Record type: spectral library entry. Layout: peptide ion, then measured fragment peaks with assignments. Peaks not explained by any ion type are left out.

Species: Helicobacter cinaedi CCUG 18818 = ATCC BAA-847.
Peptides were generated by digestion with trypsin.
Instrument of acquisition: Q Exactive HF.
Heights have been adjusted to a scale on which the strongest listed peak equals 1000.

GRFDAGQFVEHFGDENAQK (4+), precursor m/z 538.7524
101.071	198 immonium Q
110.072	420 immonium H
120.081	1000 immonium F
129.066	207 int. AG
129.102	519 y1-H2O
130.086	181 y1-NH3
147.113	330 y1
186.088	173 int. GQ
197.103	163 b2-NH3
214.130	148 b2
249.098	165 int. EH-H2O
258.144	219 y2-NH3
267.108	236 int. EH
275.172	115 y2
302.645	129 b6^2+
346.208	99 y3
366.178	128 int. VEH
460.253	92 y4
476.225	999 b4
513.249	113 int. FVEH
523.237	306 y9^2+
547.263	557 b5
576.287	138 a6
578.751	117 y10-H2O^2+
587.761	118 y10^2+
589.301	108 y5
604.283	721 b6
637.294	179 y11^2+
704.344	199 a7
710.829	172 y12^2+
732.342	472 b7
761.341	381 y7
908.408	537 y8
1045.473	191 y9
1174.507	91 y10
Est. probability: 0.99

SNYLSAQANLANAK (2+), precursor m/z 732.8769
129.102	135 y1-H2O
130.087	45 y1-NH3
136.076	357 immonium Y
147.113	76 y1
174.088	36 a2
185.056	78 b2-NH3
186.088	32 int. AN
201.124	29 y2-NH3
202.082	1000 b2
218.149	55 y2
249.160	131 int. YL-CO
277.154	54 int. YL
299.171	43 int. ANL
315.168	61 y3-NH3
332.193	166 y3
337.152	69 a3
348.120	39 b3-NH3
365.146	513 b3
370.208	27 int. ANLA
386.205	32 y4-NH3
403.230	201 y4
461.207	27 b4-NH3
516.313	92 y5
565.258	28 b5
613.331	36 y6-NH3
630.357	139 y6
701.394	239 y7
812.425	90 y8-NH3
829.455	136 y8
883.455	28 y9-NH3
900.490	227 y9
969.510	33 y10-H2O
970.495	83 y10-NH3
987.521	615 y10
1083.578	27 y11-NH3
1100.608	188 y11
1263.671	39 y12
Est. probability: 0.99

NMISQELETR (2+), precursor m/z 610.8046
101.071	108 immonium Q
104.053	36 immonium M
175.119	60 y1
198.087	23 int. SQ-H2O
216.098	45 int. SQ
218.096	484 a2
246.091	264 b2
259.141	29 y2-NH3
276.167	195 y2
342.149	41 b3-NH3
345.143	56 int. SQE
359.176	154 b3
387.195	25 y3-H2O
405.209	50 y3
458.228	41 int. ISQE
518.291	143 y4
629.325	26 y5-H2O
630.312	39 y5-NH3
647.335	263 y5
758.367	42 y6-NH3
775.397	127 y6
844.416	39 y7-H2O
845.402	27 y7-NH3
862.426	1000 y7
957.505	32 y8-H2O
975.511	504 y8
Est. probability: 0.90

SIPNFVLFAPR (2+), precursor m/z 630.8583
120.081	167 immonium F
158.092	41 y1-NH3
173.128	579 a2
175.119	107 y1
184.108	119 int. PN-CO
201.124	76 b2
212.103	829 int. PN
219.149	32 int. FV-CO
234.124	48 int. NF-CO
247.145	29 int. FV
255.145	164 y2-NH3
262.119	33 int. NF
272.172	142 y2
316.167	35 int. FAP
326.181	50 y3-NH3
343.209	194 y3
359.171	485 int. PNF
361.184	33 int. NFV
458.240	155 int. PNFV
490.277	485 y4
530.799	98 y9^2+
571.324	39 int. PNFVL
603.361	1000 y5
702.430	591 y6
849.497	808 y7
946.518	47 y8-NH3
963.542	577 y8
1043.571	36 y9-NH3
1060.593	628 y9
Est. probability: 0.99

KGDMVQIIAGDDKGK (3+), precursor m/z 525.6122
101.071	112 immonium Q
129.066	87 int. AG
129.102	385 y1-H2O
130.086	29 y1-NH3
147.113	33 y1
186.124	37 b2
204.134	110 y2
228.134	44 int. VQ
244.093	29 int. AGD
244.129	96 int. DK
283.140	32 b3-H2O
301.151	71 b3
304.096	39 int. GDM
314.219	56 y3-H2O
330.163	113 b6^2+
332.229	238 y3
345.673	85 y7^2+
359.120	125 int. AGDD
403.164	57 int. GDMV
429.245	32 y4-H2O
432.191	189 b4
447.257	169 y4
503.262	56 a5
513.248	33 b5-H2O
531.260	424 b5
562.281	87 y5
601.294	56 y6-H2O
619.305	500 y6
641.302	97 b6-H2O
642.292	213 b6-NH3
659.317	668 b6
672.330	99 y7-H2O
690.341	1000 y7
744.407	120 a7
754.394	58 b7-H2O
755.376	104 b7-NH3
772.401	625 b7
785.413	27 y8-H2O
803.425	337 y8
885.484	60 b8
916.505	86 y9
Est. probability: 0.99